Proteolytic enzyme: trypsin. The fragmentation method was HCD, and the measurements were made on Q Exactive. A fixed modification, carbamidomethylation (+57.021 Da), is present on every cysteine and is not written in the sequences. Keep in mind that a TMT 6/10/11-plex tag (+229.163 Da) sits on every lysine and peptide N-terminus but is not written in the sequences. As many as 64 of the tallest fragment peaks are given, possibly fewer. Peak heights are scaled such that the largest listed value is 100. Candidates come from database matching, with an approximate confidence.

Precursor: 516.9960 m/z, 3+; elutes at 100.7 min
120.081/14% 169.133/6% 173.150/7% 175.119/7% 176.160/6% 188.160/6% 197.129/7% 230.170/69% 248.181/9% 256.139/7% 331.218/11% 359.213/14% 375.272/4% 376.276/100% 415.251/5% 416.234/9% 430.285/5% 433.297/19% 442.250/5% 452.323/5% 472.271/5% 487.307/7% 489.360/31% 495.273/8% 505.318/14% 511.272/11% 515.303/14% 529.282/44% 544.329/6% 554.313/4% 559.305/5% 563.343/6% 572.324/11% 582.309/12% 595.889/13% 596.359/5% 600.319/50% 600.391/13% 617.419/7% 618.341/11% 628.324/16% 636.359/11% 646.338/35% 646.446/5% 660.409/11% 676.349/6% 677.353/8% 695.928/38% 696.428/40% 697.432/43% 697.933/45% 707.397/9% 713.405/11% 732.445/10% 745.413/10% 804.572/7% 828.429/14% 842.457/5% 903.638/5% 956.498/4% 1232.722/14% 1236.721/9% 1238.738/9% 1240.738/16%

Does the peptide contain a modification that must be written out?
Nope.

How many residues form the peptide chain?
Peptide length = 8 residues.

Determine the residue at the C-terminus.
Lysine, written K.

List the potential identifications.
EGVMVAKK
Match probability: 99%

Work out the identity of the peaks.
376.276 → y1
804.572 → y3
903.638 → y4
452.323 → y4++
595.889 → y7++
359.213 → b1
416.234 → b2
515.303 → b3
646.338 → b4
745.413 → b5
331.218 → a1
487.307 → a3
230.170 → intact tag

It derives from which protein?
Plectin (PLEC, Q15149), residues 22 to 29 (shared; other genes: 2).